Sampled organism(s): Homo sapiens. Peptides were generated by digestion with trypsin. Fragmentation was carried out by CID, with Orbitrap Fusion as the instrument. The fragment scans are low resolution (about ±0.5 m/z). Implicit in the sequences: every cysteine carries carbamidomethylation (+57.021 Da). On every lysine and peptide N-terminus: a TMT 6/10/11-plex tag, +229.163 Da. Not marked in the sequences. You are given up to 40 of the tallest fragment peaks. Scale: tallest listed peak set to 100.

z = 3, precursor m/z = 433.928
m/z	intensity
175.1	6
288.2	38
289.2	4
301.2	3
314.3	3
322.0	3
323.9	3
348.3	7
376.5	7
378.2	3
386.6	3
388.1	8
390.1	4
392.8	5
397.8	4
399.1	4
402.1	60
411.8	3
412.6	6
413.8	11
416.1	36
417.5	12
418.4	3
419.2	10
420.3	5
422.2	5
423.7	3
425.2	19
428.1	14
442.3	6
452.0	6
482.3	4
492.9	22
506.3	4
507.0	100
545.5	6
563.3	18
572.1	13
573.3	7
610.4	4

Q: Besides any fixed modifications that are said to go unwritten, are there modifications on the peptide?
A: No modifications to list.

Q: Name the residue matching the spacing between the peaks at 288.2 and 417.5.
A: The gap amounts to 129.3; the matching residue is glutamate (E) at residue mass 129.0.

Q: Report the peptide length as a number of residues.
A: The peptide has 8 residues.

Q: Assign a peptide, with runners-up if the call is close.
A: RLQQQELR, probability 99%

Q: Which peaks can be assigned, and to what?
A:
175.1 → y1
288.2 → y2
417.5 → y3
418.4 → y3 iso1
428.1 → parent-H2O+++
507.0 → b6++
545.5 → y4
563.3 → b7++

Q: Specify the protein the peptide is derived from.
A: Kinesin-like protein KIF2A (KIF2A, O00139), residues 174 to 181.

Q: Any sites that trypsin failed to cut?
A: The count is 1, after R1.

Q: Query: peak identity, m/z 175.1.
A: m/z: 175.1 | Ion: y1 | Description: the last residue (R), charge 1+

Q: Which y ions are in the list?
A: y1, y2, y3 and y4.